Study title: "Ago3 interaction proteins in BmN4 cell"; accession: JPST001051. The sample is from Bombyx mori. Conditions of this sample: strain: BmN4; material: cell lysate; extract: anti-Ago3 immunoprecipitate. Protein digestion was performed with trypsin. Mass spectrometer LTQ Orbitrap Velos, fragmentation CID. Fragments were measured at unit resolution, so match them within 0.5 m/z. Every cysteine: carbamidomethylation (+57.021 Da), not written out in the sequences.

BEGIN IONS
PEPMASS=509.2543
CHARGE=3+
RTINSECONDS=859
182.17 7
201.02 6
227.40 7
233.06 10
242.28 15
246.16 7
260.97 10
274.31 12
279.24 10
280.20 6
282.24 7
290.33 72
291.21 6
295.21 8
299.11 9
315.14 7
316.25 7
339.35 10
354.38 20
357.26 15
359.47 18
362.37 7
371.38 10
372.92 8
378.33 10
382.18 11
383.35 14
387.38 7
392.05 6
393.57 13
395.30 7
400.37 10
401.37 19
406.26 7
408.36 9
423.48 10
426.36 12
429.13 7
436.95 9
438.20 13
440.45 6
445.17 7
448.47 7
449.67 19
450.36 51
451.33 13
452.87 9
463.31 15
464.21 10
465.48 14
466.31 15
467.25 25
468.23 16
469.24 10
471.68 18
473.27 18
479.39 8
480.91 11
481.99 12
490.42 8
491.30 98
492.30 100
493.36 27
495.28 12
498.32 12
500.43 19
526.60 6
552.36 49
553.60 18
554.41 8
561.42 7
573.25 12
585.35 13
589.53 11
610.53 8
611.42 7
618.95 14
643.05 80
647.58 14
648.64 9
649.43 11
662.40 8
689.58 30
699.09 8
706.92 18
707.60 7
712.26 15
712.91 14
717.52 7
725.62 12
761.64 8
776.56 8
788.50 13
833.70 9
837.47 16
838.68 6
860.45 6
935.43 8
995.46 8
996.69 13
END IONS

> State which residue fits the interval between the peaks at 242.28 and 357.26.
Here the gap is 114.98, a match for aspartate (D) with its residue mass of 115.03.

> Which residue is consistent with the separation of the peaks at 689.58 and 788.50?
The residue matching the gap of 98.92 is valine (V), residue mass 99.07.

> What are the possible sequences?
1) IKDYAFVHFDDR, probability 0.99

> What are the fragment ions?
290.33 (y2), 552.36 (y4), 689.58 (y5), 788.50 (y6), 935.43 (y7), 585.35 (y9++), 643.05 (y10++), 706.92 (y11++), 242.28 (b2), 357.26 (b3), 260.97 (b4++), 837.47 (b7), 561.42 (b9++), 618.95 (b10++), 339.35 (b3-H2O)